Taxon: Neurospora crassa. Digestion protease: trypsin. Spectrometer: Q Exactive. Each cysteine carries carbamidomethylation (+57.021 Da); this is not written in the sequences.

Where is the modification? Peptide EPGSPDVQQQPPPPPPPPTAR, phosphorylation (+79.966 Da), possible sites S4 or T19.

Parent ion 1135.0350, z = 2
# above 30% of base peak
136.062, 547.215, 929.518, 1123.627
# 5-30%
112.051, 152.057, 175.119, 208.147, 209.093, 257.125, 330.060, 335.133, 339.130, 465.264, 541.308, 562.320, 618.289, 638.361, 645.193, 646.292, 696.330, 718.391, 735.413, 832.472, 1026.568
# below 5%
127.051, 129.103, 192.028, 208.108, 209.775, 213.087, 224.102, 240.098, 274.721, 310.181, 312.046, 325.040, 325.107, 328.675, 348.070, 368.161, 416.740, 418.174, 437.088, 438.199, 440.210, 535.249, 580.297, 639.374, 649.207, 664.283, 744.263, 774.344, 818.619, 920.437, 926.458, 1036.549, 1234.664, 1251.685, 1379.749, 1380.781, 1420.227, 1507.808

The site that agrees with y8 at 832.472, y9 at 929.518 and y11 at 1123.627 is S4 and not T19. EPGS[Phospho]PDVQQQPPPPPPPPTAR, modified at S4.

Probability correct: 0.99
Fragment ions:
y1: 175.119
b2-18: 209.093
int PD: 213.087
int QQ: 257.125
y5: 541.308
y11^2: 562.320
y6: 638.361
b6-18: 645.193
b7-98: 664.283
int PDVQQQ: 696.330
y7-17: 718.391
y7: 735.413
b7-18: 744.263
y8: 832.472
y9: 929.518
y10: 1026.568
y11: 1123.627
y12-17: 1234.664
y12: 1251.685
y13: 1379.749
y14: 1507.808